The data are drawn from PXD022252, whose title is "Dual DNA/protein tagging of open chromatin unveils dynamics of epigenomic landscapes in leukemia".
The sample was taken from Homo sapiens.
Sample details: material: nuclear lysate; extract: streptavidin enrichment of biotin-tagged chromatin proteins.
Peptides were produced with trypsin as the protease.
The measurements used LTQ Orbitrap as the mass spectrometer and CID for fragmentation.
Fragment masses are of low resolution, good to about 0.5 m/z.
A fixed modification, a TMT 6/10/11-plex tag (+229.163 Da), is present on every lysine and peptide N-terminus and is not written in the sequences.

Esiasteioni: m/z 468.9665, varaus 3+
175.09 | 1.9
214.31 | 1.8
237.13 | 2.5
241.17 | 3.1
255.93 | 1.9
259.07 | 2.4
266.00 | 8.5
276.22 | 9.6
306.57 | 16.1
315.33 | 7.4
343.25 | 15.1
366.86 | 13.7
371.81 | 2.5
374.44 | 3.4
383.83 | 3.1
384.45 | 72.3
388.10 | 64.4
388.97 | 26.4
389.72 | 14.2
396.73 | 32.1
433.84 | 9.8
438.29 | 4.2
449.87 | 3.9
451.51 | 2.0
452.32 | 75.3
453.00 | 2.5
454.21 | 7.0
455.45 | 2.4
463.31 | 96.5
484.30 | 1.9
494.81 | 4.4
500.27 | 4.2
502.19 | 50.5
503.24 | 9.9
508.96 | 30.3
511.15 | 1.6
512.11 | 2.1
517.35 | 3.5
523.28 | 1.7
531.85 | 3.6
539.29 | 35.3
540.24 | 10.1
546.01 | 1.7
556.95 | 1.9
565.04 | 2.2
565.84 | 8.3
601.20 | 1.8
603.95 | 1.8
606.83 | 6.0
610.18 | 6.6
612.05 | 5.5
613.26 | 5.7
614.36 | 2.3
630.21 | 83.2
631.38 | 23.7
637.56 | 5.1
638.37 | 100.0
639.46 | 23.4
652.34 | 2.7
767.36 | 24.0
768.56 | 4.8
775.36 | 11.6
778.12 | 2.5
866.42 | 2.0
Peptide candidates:
- IPVVHQLLTR (confident, 99%)
PTMs: only the fixed ones | Calculated monoisotopic mass: 1403.8816 Da | Error: -2.8 ppm | Bonds covered: 7 of 9 | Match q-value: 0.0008 | Neutral mass: 1403.878 Da | Cleavage: one end was not made by the enzyme
Assignments:
y2-NH3 259.07
y2 276.22
y5-H2O(2+) 306.57
b1 343.25
y6(2+) 384.45
b5(2+) 388.10
y7(2+) 433.84
b6(2+) 452.32
precursor-H2O(3+) 463.31
y4 502.19
y4 M+1 503.24
b7(2+) 508.96
y9(2+) 531.85
b3 539.29
b3 M+1 540.24
b8(2+) 565.84
y5 630.21
y5 M+1 631.38
b4 638.37
b4 M+1 639.46
y6 767.36
b5 775.36
y7 866.42